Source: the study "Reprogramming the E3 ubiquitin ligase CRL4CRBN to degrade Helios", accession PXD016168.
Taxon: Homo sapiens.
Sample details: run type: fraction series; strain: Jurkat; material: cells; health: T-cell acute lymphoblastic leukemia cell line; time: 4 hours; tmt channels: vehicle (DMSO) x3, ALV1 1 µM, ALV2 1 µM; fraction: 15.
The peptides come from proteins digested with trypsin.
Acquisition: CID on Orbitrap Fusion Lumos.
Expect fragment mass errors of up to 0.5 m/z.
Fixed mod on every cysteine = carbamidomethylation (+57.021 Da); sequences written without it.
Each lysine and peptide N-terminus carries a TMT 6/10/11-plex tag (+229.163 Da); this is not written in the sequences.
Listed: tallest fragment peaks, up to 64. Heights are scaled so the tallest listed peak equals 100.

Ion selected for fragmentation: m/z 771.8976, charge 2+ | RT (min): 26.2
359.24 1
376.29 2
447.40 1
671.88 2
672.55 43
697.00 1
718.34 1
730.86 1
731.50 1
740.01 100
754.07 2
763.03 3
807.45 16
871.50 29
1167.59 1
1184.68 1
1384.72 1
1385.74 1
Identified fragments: 376.29 [y(1) +K], 447.40 [y(2) +A], 672.55 [y(4) +PQ], 1184.68 [y(8)], 871.50 [b(5)], 763.03 [prec-H2O²⁺]
Peptide: EM(ox)SYDPQAK (prob. 99%)
PTMs: oxidation on M2 | Chemical formula: C61[13C]8H109N13[15N]2O22S | Calculated monoisotopic mass: 1541.7801 Da | Mass error: +0.3 ppm | Share of listed intensity explained: 38% | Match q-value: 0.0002